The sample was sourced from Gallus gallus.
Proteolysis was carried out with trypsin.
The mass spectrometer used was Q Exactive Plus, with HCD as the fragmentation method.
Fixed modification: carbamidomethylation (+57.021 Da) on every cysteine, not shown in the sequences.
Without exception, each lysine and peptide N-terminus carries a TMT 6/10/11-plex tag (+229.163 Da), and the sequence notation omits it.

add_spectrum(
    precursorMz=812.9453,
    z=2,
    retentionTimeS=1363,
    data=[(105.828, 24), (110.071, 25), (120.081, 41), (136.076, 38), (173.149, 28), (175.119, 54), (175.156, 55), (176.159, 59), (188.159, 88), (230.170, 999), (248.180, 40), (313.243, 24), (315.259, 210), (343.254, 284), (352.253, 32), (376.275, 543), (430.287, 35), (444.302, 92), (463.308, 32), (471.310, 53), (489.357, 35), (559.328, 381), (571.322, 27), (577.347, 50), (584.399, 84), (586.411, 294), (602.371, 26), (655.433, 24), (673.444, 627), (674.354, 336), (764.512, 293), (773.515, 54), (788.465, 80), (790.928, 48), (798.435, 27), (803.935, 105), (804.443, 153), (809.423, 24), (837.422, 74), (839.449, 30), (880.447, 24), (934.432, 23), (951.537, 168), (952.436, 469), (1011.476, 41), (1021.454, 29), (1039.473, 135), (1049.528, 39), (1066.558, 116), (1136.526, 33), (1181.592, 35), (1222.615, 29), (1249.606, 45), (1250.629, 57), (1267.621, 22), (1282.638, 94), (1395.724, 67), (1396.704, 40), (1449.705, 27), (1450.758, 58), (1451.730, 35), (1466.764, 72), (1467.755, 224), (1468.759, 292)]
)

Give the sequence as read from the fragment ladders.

A precursor at m/z 812.9453 with charge 2+ means a neutral mass of 1623.876 Da.

Series: y; read from: C-terminus; start: water plus a proton (19.018):
y1 376.275: +357.257 = K(+229.16)
y2 489.357: +113.082 = L/I
y3 586.411: +97.054 = P
y4 673.444: +87.033 = S
y5 788.465: +115.021 = D
y6 951.537: +163.072 = Y
y7 1066.558: +115.021 = D
y8 1181.592: +115.034 = D
y9 1282.638: +101.046 = T
From the last y ion up to MH+: 342.25 = L/I with the terminal +229.16

Beginning at a proton (1.007), read the b ions from the N-terminus:
b1 343.254: +342.247 = L/I with the terminal +229.16
b2 444.302: +101.048 = T
b3 559.328: +115.026 = D
b4 674.354: +115.026 = D
b5 837.422: +163.068 = Y
b6 952.436: +115.014 = D
b7 1039.473: +87.037 = S
b8 1136.526: +97.053 = P
b9 1249.606: +113.080 = L/I
Final b -> MH+ less water: 357.27 = K(+229.16)

It matches LTDDYDSPIK, which is 1623.876 Da by calculation. Note that the steps do not separate L from I.

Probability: 99%
Matched peaks:
- 230.170: whole tag
- 673.444: y4
- 376.275: y1
- 952.436: b6
- 559.328: b3
- 674.354: b4
- 586.411: y3
- 343.254: b1
- 315.259: a1
- 951.537: y6
- 804.443: p-18^2 iso1
- 1039.473: b7
- 1066.558: y7
- 803.935: p-18^2
- 1282.638: y9
- 444.302: b2
- 788.465: y5
- 837.422: b5
- 1249.606: b9
- 1011.476: a7
- 1049.528: y7-17
- 136.076: imm. Y
- 489.357: y2
- 1181.592: y8
- 1136.526: b8
- 1021.454: b7-18
- 655.433: y4-18
- 809.423: a5
- 934.432: b6-18